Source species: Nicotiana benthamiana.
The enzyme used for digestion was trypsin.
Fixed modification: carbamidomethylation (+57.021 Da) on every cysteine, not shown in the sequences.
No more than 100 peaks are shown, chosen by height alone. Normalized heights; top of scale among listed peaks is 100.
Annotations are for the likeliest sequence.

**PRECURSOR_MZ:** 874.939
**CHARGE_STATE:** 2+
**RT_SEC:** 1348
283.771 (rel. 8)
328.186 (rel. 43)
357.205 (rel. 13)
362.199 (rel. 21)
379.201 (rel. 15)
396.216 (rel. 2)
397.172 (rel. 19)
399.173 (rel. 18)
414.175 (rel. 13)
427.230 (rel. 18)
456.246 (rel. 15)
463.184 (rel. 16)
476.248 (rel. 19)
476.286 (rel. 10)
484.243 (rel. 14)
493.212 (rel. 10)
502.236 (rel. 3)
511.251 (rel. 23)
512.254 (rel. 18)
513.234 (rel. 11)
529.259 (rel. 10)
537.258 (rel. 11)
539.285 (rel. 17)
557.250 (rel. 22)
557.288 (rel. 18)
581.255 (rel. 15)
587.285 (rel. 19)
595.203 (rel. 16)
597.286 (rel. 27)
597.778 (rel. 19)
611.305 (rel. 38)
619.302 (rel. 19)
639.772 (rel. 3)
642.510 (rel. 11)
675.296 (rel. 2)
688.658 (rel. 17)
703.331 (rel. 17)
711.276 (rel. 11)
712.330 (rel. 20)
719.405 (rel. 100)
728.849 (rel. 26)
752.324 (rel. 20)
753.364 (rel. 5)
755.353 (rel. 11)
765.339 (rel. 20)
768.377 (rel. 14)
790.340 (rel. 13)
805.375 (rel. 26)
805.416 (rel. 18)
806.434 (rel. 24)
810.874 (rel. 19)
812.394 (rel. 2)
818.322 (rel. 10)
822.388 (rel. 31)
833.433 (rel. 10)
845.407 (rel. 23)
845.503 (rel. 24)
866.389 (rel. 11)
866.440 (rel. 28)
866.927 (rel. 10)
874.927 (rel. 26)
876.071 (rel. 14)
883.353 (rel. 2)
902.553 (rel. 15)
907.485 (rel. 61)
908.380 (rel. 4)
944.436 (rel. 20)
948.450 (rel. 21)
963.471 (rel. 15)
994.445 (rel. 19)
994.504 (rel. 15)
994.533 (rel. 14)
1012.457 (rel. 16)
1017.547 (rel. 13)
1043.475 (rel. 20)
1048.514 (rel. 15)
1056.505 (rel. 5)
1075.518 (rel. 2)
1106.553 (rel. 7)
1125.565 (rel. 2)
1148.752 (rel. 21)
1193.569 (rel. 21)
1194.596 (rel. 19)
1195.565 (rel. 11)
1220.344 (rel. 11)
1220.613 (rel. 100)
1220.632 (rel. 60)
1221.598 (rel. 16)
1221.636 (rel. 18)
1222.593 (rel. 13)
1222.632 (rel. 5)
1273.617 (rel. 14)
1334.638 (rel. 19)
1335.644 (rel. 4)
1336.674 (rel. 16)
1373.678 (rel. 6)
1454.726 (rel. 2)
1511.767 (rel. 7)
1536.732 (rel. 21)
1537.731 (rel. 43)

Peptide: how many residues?
The peptide has 16 residues.

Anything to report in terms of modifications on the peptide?
No, there is none to report.

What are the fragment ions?
b3 at 328.186, y3 at 362.199, int. FLSQ at 476.248, b5-H2O at 511.251, b5 at 529.259, y6 at 719.405, b7 at 755.353, y7 at 806.434, y8 at 907.485, y9 at 994.533, b10-H2O at 1012.457, y11 at 1220.613, y12 at 1334.638, y12 M+1 at 1335.644, y14 at 1536.732

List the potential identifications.
1) VIDSNPESTSPFLSQK [very high, 99%]

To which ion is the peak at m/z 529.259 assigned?
Peak m/z 529.259 -> b5: the first 5 residues (VIDSN), charge 1+.

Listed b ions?
b3, b5 and b7.

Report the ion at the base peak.
Ion y6 is the peak at m/z 719.405: the last 6 residues (PFLSQK), charge 1+.